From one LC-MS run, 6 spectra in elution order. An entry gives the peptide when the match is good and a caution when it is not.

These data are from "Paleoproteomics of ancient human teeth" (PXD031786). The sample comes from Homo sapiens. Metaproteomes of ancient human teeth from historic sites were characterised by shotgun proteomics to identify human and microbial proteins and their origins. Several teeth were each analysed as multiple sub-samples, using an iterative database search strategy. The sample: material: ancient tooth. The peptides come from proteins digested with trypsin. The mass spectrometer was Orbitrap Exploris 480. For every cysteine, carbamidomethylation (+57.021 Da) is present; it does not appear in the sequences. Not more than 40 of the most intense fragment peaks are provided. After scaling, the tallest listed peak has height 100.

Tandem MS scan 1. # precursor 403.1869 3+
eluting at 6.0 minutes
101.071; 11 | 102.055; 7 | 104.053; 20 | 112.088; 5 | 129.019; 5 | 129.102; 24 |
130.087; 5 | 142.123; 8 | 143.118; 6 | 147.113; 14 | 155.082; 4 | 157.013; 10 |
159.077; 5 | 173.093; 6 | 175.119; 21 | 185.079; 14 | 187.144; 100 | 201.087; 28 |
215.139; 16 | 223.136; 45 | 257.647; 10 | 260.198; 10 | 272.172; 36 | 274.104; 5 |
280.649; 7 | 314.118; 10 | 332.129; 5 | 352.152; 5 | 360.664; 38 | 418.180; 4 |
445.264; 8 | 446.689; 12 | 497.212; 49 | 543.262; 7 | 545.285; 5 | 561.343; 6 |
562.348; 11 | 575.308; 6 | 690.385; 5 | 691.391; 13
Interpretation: TITGDCN(+0.98)NRR (0.98)
Chemical formula: C45H78N18O19S
Explained intensity: 54%
Organism: Homo sapiens
Observed mass: 1206.539 Da
Marked peaks:
112.088,imm(R-NH3)
159.077,TG internal
175.119,y1
187.144,a2
215.139,b2
223.136,y3(2+)
274.104,TGD internal
280.649,y4(2+)
352.152,y5-NH3(2+)
360.664,y5(2+)
418.180,y6(2+)
445.264,y3
446.689,y7(2+)
497.212,y8(2+)
543.262,y4-NH3

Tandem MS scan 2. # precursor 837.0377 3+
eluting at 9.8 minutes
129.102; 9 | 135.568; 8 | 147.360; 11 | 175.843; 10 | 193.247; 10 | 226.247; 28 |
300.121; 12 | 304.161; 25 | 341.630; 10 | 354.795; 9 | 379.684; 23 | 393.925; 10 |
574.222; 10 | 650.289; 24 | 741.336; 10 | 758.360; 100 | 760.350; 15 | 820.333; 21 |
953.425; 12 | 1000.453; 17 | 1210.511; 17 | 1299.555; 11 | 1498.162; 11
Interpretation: GDAGPAGP(+15.99)KGEP(+15.99)GSP(+15.99)GENGAP(+15.99)GQMGPR (0.15); or GDAGP(+15.99)AGPKGEP(+15.99)GSP(+15.99)GENGAP(+15.99)GQMGPR (0.15)
The peaks do not settle the modification site.
Observed mass: 2508.091 Da
Marked peaks, taking the likeliest candidate:
379.684,y7(2+)
650.289,y13(2+)
741.336,y7-NH3
758.360,y7
953.425,b11
1000.453,y10
1210.511,b14
1299.555,y13

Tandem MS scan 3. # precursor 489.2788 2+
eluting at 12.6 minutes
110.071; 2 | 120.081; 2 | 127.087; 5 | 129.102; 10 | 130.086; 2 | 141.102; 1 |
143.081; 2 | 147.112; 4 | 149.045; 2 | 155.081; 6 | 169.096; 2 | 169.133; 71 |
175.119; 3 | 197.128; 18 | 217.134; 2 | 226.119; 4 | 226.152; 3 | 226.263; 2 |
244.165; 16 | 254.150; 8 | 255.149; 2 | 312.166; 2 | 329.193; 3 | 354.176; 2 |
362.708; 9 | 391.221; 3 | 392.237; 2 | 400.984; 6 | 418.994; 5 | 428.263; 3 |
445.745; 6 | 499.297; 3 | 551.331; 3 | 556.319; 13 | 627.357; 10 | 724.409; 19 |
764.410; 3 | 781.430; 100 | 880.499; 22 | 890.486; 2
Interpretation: PVGPAGAVGPR (0.99)
Chemical formula: C43H72N14O12
Explained intensity: 82%
Organism: Homo sapiens
Observed mass: 976.543 Da
Specificity: one end was not made by the enzyme
Marked peaks:
127.087,GP-CO internal
141.102,PA-CO internal
155.081,GP internal
169.096,PA internal
169.133,a2
175.119,y1
197.128,b2
226.119,GPA internal
226.152,a3
254.150,b3
312.166,y3-NH3
329.193,y3
362.708,y8(2+)
391.221,y9(2+)
428.263,y4
499.297,y5
556.319,y6
627.357,y7
724.409,y8
764.410,y9-NH3
781.430,y9
880.499,y10

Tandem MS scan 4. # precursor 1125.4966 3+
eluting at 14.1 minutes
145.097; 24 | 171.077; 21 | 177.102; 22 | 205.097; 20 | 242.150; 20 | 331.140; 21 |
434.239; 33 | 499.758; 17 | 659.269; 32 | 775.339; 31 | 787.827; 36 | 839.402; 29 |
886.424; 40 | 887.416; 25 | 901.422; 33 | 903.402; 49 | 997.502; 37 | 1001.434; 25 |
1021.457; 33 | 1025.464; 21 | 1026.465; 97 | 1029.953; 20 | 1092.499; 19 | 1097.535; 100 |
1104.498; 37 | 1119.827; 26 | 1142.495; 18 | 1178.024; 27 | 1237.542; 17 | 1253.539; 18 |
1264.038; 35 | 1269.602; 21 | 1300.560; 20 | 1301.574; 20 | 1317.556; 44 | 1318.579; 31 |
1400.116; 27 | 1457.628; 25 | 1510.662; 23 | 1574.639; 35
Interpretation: GFSGLDGAKGDAGPAGPKGEPGS(+79.97)PGEN(+0.98)GAPGQM(+15.99)GPR (0.50)
Observed mass: 3373.468 Da
Marked peaks:
177.102,a2
205.097,b2
331.140,b4-H2O
886.424,y9
1001.434,y10
1119.827,p-NH3(3+)
1300.560,b29-NH3(2+)

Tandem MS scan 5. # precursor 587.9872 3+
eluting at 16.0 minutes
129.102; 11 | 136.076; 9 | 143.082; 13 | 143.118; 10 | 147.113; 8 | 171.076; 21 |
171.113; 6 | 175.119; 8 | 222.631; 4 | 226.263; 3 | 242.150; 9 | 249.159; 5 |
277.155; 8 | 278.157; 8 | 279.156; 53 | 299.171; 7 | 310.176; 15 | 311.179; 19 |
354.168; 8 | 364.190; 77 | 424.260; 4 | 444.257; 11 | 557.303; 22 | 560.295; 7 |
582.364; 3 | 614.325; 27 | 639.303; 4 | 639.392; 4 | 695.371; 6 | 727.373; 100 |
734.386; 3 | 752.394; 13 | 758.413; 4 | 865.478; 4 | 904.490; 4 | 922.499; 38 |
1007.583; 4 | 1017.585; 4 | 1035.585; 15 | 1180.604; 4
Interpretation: GLLGP(+15.99)KGP(+15.99)P(+15.99)GIP(+15.99)GP(+15.99)P(+15.99)GVR (0.70)
Observed mass: 1760.940 Da
Marked peaks:
143.082,GP(+15.99)-CO internal
143.118,a2
171.076,GP(+15.99) internal
171.113,b2
175.119,y1
222.631,y4(2+)
242.150,P(+15.99)K internal
279.156,y5(2+)
299.171,GP(+15.99)K internal
364.190,y7(2+)
444.257,y4
557.303,y5
582.364,b6
614.325,y6
727.373,y7
865.478,b9
904.490,b10-H2O
922.499,b10
1007.583,a11
1035.585,b11
1180.604,y12

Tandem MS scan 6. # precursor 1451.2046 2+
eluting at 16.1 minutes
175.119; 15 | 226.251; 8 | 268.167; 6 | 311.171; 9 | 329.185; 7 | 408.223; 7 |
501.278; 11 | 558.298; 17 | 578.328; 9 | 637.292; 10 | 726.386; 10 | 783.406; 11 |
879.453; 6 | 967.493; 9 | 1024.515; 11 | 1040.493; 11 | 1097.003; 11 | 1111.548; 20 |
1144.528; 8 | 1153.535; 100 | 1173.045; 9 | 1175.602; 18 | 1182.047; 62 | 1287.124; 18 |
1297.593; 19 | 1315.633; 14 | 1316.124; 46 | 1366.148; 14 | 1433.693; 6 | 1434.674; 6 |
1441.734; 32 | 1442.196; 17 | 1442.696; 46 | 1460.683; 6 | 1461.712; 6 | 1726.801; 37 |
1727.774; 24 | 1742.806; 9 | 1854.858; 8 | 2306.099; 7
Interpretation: unassigned
Observed mass: 2900.395 Da